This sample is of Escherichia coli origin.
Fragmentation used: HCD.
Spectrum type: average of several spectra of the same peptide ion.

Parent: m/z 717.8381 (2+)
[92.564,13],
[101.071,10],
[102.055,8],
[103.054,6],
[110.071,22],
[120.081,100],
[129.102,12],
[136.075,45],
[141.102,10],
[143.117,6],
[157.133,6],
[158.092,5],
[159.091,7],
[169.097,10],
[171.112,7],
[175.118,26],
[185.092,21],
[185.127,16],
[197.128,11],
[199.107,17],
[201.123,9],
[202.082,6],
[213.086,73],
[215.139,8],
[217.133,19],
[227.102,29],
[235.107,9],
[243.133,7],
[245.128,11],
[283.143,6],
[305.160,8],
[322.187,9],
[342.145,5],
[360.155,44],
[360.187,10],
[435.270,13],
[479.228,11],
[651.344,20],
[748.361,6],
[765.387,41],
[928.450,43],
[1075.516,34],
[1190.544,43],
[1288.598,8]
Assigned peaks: 120.08 is Imm-F, 213.09 is internal-PD, 136.08 is Imm-Y, 360.16 is b3+, 928.45 is y7+, 1190.54 is y9+, 765.39 is y6+, 1075.52 is y8+, 175.12 is y1+, 185.09 is internal-PD-CO, 651.34 is y5+, 217.13 is a2+, 435.27 is y3+, 245.13 is b2+, 322.19 is y2+, 215.14 is internal-EI-CO, 102.06 is Imm-E, 305.16 is y2-NH3+, 243.13 is internal-EI, 748.36 is y6-NH3+, 202.08 is internal-NS, 158.09 is y1-NH3+, 342.15 is b3-H2O+
Top candidate: FPDFYNSEIFR
ID confidence: 0.99
Modified residues: none
Elemental formula: C69H91N15O19
Calculated mass: 1433.6616 Da
Explained intensity: 72%
Residues the ladder does not order: F1-P2, S7-E8